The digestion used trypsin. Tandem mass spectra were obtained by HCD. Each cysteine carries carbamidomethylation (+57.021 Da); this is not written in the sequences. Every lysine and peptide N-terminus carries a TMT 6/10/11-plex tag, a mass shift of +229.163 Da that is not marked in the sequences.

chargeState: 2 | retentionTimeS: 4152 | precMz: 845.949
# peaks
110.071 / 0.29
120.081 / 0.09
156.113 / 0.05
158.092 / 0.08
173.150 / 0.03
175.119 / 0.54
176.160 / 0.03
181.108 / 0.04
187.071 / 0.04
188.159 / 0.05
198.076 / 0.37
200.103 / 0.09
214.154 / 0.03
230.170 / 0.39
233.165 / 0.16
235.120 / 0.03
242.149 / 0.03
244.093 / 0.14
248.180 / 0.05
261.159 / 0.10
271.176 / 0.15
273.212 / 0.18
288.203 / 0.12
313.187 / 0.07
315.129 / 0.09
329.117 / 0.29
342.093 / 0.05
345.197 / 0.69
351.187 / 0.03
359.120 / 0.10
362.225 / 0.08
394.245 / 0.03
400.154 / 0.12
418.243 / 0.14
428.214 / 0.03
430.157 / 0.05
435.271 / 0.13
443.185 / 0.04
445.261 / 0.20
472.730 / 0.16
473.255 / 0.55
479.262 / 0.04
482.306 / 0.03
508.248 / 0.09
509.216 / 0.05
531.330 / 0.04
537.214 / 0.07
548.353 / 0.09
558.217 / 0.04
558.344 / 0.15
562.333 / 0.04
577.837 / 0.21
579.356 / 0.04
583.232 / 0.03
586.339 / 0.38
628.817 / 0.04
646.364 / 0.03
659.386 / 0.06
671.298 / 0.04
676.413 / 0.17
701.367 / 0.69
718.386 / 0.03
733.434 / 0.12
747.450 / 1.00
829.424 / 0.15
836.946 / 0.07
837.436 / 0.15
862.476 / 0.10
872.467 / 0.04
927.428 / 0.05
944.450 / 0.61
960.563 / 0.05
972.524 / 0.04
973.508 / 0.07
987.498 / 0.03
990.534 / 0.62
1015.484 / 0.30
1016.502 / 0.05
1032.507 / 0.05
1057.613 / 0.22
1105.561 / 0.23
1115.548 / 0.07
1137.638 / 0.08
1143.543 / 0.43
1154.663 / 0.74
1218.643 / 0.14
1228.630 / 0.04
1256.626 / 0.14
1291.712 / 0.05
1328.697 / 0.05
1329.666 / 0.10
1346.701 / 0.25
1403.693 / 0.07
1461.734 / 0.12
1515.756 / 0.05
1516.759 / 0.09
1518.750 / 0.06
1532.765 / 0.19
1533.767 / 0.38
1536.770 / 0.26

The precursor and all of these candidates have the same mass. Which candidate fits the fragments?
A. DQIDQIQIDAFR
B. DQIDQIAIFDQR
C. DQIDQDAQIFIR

Best fit: C
A count of matched b and y ions gives 13 for A, 12 for B and 21 for C.

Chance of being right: 0.99
Fragment annotation: imm F = 120.081, y1-NH3 = 158.092, y1 = 175.119, internal DA = 187.071, internal AQ = 200.103, internal QI-CO = 214.154, intact tag = 230.170, internal IF-CO = 233.165, internal QI = 242.149, internal DQ = 244.093, internal IF = 261.159, y2-NH3 = 271.176, y2 = 288.203, internal AQI = 313.187, internal QDA = 315.129, b1 = 345.197, internal DQD = 359.120, y3-NH3 = 418.243, internal DAQI = 428.214, internal DQDA = 430.157, y3 = 435.271, internal QDAQ = 443.185, a2 = 445.261, b2 = 473.255, y4-NH3 = 531.330, y4 = 548.353, a3 = 558.344, b3 = 586.339, y5-NH3 = 659.386, y5 = 676.413, b4 = 701.367, y6 = 747.450, b5 = 829.424, precursor-H2O(2+) = 836.946, precursor-NH3(2+) = 837.436, y7 = 862.476, b6-NH3 = 927.428, b6 = 944.450, y8-H2O = 972.524, y8-NH3 = 973.508, a7 = 987.498, y8 = 990.534, b7 = 1015.484, y9 = 1105.561, a8 = 1115.548, b8 = 1143.543, y10 = 1218.643, a9 = 1228.630, b9 = 1256.626, y11-H2O = 1328.697, y11-NH3 = 1329.666, y11 = 1346.701, b10 = 1403.693